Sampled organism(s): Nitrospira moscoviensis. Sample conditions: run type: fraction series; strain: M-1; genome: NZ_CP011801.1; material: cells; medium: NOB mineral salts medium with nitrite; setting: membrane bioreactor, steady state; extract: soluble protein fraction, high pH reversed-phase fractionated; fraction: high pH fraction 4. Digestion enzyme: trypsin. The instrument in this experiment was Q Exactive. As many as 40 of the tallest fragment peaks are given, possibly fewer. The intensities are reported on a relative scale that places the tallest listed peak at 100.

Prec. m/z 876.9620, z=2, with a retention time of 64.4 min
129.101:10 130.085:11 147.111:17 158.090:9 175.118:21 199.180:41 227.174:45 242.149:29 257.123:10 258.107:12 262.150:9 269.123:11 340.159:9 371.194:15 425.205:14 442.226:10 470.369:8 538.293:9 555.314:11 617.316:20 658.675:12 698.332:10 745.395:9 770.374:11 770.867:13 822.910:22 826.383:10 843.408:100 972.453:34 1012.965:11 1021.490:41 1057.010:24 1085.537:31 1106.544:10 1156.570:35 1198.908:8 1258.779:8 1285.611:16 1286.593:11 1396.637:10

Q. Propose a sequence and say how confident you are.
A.
1) ILLQEALEPEAAHYR 99%

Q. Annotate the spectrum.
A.
158.090: y1-NH3
175.118: y1
199.180: a2
227.174: b2
242.149: int(LQ)
258.107: int(QE)
371.194: int(LQE)
442.226: int(LQEA)
617.316: y5
698.332: y12-H2O++
826.383: y7-NH3
843.408: y7
972.453: y8
1085.537: y9
1156.570: y10
1285.611: y11
1396.637: y12-NH3

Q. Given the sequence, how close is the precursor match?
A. Theoretical m/z 876.9676; mass error -6.4 ppm.

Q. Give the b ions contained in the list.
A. b2.

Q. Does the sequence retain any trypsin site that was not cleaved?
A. The peptide contains none.

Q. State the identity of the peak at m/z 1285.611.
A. m/z 1285.611: y11, the last 11 residues (EALEPEAAHYR), charge 1+.